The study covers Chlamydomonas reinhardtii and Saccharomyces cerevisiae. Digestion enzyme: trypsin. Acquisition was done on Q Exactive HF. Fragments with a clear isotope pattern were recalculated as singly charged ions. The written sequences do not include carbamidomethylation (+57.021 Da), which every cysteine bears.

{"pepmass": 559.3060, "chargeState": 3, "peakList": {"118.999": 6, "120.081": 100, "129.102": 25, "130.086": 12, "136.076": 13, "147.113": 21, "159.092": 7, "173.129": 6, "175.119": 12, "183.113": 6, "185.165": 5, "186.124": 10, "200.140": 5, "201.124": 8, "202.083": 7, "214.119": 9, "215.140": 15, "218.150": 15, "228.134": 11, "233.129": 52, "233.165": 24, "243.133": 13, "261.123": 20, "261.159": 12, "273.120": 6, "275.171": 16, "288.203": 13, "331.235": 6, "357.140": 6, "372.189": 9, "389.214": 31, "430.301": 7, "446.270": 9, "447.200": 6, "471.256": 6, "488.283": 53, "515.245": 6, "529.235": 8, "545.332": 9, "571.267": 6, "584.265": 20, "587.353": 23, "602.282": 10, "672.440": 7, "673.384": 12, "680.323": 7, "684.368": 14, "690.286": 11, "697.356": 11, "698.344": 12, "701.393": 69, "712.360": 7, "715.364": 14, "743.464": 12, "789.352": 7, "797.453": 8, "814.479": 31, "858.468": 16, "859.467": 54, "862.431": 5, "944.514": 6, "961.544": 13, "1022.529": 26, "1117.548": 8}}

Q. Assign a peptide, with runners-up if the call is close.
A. LESNASLFLNVVNGAK, 99%

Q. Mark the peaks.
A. 147.113 (y1), 218.150 (y2), 275.171 (y3), 389.214 (y4), 488.283 (y5), 587.353 (y6), 701.393 (y7), 814.479 (y8), 961.544 (y9), 243.133 (b2), 515.245 (b5), 602.282 (b6), 715.364 (b7), 862.431 (b8), 129.102 (y1-H2O), 130.086 (y1-NH3), 200.140 (y2-H2O), 201.124 (y2-NH3), 372.189 (y4-NH3), 471.256 (y5-NH3), 684.368 (y7-NH3), 797.453 (y8-NH3), 944.514 (y9-NH3), 584.265 (b6-H2O), 697.356 (b7-H2O), 215.140 (a2), 186.124 (int. NV-CO), 202.083 (int. SN), 214.119 (int. NV), 228.134 (int. LN), 233.165 (int. LF-CO), 261.159 (int. LF), 273.120 (int. SNA), 120.081 (imm. F)

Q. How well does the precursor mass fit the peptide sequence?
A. We calculate m/z 559.3053, so the error is +1.2 ppm.

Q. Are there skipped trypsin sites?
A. Count: 0.